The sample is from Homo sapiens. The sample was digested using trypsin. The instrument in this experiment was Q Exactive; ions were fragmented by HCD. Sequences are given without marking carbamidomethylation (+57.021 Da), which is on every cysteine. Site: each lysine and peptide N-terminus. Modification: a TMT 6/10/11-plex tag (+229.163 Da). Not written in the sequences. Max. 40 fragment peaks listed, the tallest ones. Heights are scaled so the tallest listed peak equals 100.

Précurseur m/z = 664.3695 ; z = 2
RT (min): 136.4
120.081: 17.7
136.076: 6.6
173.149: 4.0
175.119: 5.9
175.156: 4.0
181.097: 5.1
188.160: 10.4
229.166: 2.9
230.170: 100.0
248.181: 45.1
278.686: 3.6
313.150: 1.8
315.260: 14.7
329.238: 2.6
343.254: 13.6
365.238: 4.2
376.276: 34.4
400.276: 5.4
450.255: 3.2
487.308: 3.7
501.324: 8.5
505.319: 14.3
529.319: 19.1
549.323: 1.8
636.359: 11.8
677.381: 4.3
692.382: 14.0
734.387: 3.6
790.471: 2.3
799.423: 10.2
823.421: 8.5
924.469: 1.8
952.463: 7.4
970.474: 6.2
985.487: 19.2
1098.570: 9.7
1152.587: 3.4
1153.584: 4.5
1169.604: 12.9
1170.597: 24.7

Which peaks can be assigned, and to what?
y1 +K = 376.28, y2 +E = 505.32, y3 +M = 636.36, y4 +Y = 799.42, y6 +GE = 985.49, b1 +L = 343.25, b2 +G = 400.28, b3 +E = 529.32, b4 +Y = 692.38, b5 +M = 823.42, b6 +E = 952.46, y2-18 = 487.31, a1 = 315.26, a3 = 501.32, a6 = 924.47, imm. Y = 136.08, tag ion = 230.17

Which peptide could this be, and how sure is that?
1. LGEYMEK (99%)

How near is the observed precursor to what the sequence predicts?
theoretical_mz=664.3702; error=-1.1 ppm.